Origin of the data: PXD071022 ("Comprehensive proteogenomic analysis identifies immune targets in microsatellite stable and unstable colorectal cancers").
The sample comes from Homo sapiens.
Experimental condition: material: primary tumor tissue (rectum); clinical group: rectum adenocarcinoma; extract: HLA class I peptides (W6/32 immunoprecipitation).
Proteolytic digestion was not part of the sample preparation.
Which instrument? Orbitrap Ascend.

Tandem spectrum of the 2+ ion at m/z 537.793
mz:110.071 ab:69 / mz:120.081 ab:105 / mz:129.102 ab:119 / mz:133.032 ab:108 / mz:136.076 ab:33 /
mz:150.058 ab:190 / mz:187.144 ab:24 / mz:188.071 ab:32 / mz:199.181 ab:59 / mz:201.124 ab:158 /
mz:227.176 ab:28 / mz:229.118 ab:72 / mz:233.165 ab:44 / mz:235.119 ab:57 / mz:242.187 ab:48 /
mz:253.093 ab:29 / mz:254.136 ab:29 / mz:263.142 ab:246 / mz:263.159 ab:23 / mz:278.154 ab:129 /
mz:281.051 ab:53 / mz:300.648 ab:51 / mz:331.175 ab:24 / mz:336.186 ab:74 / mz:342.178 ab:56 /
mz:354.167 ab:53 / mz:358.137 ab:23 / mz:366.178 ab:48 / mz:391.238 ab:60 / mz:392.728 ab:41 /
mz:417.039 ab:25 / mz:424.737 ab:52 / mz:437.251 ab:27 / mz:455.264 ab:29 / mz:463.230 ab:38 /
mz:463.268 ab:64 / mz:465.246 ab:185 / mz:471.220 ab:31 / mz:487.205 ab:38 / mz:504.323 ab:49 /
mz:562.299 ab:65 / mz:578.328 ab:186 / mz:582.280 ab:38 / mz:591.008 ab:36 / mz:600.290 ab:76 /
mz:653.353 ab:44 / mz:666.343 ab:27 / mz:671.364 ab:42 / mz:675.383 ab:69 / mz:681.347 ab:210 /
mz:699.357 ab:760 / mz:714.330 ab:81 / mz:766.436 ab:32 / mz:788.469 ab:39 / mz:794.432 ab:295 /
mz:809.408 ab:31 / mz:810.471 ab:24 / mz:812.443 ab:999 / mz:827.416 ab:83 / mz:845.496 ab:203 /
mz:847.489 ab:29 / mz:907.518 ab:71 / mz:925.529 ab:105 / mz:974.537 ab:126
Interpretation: HPHDLVILM
Confidence in the match: 99%
Formula: C49H79N13O12S | Calculated monoisotopic mass: 1073.5692 Da | Explained intensity: 65% | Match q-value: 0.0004 | Protein match: Tetratricopeptide repeat protein 17 (TTC17, Q96AE7) | Residues: 62-70 | Taxon: Homo sapiens | Neutral mass: 1073.571 Da
Annotated peaks:
150.06 y1
263.14 y2
235.12 b2
487.21 b4
600.29 b5
300.65 b5++
699.36 b6
812.44 b7
925.53 b8
463.27 b8++
354.17 b3-H2O
582.28 b5-H2O
681.35 b6-H2O
794.43 b7-H2O
907.52 b8-H2O
671.36 a6
199.18 int. IL-CO
201.12 int. DL-CO
227.18 int. IL
229.12 int. DL
253.09 int. HD
366.18 int. HDL
463.23 int. PHDL
465.25 int. HDLV
562.30 int. PHDLV
675.38 int. PHDLVI
110.07 Imm-H